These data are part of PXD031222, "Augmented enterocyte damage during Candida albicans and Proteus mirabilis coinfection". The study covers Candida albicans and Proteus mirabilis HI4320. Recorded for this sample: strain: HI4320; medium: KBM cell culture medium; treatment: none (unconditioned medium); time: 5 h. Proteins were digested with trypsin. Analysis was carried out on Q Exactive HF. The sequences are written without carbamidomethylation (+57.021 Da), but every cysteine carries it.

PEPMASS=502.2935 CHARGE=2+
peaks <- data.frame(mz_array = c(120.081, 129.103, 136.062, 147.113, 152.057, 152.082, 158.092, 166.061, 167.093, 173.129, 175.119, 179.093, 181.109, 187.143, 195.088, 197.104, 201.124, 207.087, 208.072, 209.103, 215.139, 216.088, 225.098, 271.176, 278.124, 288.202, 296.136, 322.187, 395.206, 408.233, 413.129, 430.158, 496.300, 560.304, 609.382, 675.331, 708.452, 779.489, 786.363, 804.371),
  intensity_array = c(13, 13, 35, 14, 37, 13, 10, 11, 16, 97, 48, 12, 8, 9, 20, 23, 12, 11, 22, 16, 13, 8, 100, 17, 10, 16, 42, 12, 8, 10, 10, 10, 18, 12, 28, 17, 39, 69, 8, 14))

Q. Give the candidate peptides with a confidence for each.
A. {"SHAVIAHIR": "99%"}

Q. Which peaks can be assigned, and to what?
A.
b2 225.098
y7 779.489
y1 175.119
b3 296.136
y6 708.452
y5 609.382
a2 197.104
y4 496.300
y2-NH3 271.176
internal-HA 209.103
y2 288.202
internal-IAH 322.187
b2-H2O 207.087
y3-NH3 408.233
y1-NH3 158.092
b3-H2O 278.124
internal-HA-CO 181.109
b4 395.206